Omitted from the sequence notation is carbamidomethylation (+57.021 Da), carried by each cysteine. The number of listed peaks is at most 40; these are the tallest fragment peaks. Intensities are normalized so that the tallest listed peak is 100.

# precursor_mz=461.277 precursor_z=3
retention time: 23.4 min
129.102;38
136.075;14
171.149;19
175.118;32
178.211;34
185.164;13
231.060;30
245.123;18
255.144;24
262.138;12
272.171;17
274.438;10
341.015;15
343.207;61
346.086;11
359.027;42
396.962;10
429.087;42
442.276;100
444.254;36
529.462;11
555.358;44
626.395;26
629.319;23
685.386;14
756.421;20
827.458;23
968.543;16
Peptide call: VVSKAEAAALVAPR [very high]
Elemental formula: C61H108N18O18
Explained intensity: 52%
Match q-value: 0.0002
Protein match: Peptidase (MSMEI_5230, I7GF90)
Location: 94-107
Species: Mycolicibacterium smegmatis
Measured neutral mass: 1380.809 Da
Residues the ladder does not order: V1-K4, A5-A7
Fragment matches: 175.118 is y1 | 272.171 is y2 | 343.207 is y3 | 442.276 is y4 | 555.358 is y5 | 626.395 is y6 | 968.543 is y10 | 685.386 is b7 | 756.421 is b8 | 827.458 is b9 | 255.144 is y2-NH3 | 171.149 is a2

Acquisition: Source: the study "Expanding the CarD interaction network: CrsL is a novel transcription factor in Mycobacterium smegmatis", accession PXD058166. Organism: Mycolicibacterium smegmatis. The protein sample was treated with trypsin for digestion. Which instrument and fragmentation? Orbitrap Fusion Lumos and HCD.